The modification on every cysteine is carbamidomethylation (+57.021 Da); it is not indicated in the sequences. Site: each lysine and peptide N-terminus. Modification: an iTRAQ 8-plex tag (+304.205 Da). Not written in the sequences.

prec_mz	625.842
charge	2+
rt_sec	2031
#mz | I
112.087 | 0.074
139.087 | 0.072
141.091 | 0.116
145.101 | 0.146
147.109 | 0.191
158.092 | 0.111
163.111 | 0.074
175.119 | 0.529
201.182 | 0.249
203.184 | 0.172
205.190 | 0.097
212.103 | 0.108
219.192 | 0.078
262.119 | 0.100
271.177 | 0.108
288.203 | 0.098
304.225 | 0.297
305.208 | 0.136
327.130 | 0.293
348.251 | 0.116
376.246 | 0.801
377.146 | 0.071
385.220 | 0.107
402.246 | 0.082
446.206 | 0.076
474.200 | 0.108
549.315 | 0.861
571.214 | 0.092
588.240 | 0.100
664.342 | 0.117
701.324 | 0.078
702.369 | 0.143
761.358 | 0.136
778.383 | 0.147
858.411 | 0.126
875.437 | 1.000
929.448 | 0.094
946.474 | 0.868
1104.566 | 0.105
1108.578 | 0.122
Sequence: APNDFNLR 0.99
Modifications: only the fixed ones
Calculated monoisotopic mass: 1249.6722 Da
Explained intensity: 64%
Backbone bonds with an ion: 7 of 7
Neutral mass: 1249.669 Da
Fragment matches: {"875.437": "y7+", "549.315": "y4+", "376.246": "b1+", "175.119": "y1+", "327.130": "internal PND", "778.383": "y6+", "702.369": "b4+", "761.358": "y6-NH3+", "858.411": "y7-NH3+", "664.342": "y5+", "348.251": "a1+", "158.092": "y1-NH3+", "212.103": "internal PN", "271.177": "y2-NH3+", "474.200": "internal PNDF", "385.220": "y3-NH3+", "262.119": "internal FN", "588.240": "internal PNDFN", "288.203": "y2+", "402.246": "y3+", "701.324": "internal PNDFNL", "112.087": "imm(R-NH3)", "377.146": "internal NDF"}

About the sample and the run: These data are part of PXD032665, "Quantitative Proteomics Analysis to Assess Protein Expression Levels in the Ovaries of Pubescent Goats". Sample origin: Capra hircus. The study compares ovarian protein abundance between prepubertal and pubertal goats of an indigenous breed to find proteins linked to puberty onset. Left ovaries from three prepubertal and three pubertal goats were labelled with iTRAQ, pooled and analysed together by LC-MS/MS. Recorded for this sample: strain: Anhui white goat; material: ovary; itraq mix: prepubertal and pubertal ovaries. The digest was prepared with trypsin. Which instrument? Q Exactive HF.